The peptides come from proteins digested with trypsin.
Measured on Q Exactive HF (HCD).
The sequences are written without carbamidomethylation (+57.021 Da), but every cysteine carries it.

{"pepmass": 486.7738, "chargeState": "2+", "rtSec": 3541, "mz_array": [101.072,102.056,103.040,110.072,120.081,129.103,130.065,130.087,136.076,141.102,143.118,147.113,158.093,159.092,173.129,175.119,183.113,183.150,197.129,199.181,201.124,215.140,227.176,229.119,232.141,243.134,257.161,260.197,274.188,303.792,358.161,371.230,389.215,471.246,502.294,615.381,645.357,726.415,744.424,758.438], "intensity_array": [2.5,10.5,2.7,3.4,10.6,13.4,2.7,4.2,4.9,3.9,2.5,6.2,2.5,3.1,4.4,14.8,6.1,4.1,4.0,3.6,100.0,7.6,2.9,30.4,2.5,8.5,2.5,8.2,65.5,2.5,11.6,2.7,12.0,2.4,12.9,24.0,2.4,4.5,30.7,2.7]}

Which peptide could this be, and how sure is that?
- DLELLDVR	firm, 99%

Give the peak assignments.
- a2, 201.124
- y2, 274.188
- y6, 744.424
- b2, 229.119
- y5, 615.381
- y1, 175.119
- y4, 502.294
- y3, 389.215
- b3, 358.161
- imm E, 102.056
- internal LE, 243.134
- internal LE-CO, 215.140
- y6-H2O, 726.415
- internal LL-CO, 199.181
- internal LL, 227.176
- y1-NH3, 158.093
- y2-NH3, 257.161
- b4, 471.246

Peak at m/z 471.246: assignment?
Ion b4 is the peak at m/z 471.246: the first 4 residues (DLEL), charge 1+.

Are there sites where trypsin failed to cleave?
No.

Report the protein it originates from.
peptidylprolyl isomerase (LOC116290140, A0A6P8HK74, Actinia tenebrosa), residues 199 to 206.